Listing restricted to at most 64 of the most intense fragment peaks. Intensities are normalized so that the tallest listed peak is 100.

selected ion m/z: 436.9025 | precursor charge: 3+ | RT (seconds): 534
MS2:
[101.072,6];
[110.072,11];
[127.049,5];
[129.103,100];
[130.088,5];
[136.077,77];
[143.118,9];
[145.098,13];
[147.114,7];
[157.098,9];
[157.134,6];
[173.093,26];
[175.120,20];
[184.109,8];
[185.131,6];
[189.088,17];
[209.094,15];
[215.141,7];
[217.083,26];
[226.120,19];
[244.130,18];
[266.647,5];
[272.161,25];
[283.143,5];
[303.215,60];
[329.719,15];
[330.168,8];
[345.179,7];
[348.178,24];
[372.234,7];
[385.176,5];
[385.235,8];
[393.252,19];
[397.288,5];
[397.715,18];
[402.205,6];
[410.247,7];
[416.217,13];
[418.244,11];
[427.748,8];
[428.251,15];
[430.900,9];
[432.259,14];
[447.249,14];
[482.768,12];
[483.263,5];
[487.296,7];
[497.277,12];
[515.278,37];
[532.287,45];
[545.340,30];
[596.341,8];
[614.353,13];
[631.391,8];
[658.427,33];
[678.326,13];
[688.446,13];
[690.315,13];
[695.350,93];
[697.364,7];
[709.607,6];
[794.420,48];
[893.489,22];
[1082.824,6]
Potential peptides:
* DKTAVVYNDKR: secure
PTMs: none; Chemical formula: C56H93N17O19; Bond coverage: 9 of 10; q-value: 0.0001; Precursor neutral mass: 1307.686 Da; Order not fixed by the main ion series: D1-K2
Peak labels: 695.350 = y5, 136.077 = immonium Y, 303.215 = y2, 794.420 = y6, 532.287 = y4, 173.093 = b3++, 272.161 = int TAV, 348.178 = y5++, 893.489 = y7, 175.120 = y1, 226.120 = b2-H2O, 244.130 = b2, 397.715 = y6++, 447.249 = y7++, 678.326 = y5-NH3, 416.217 = b4, 614.353 = b6, 497.277 = b5-H2O, 482.768 = y8++, 418.244 = y3, 430.900 = parent-H2O+++, 596.341 = b6-H2O, 345.179 = b3, 266.647 = y4++

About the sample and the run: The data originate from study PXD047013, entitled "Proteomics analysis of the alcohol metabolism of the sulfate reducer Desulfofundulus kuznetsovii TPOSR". Taxonomy: Desulfofundulus sp. TPOSR. Protease: trypsin. The instrument in this experiment was Orbitrap Exploris 480; ions were fragmented by HCD.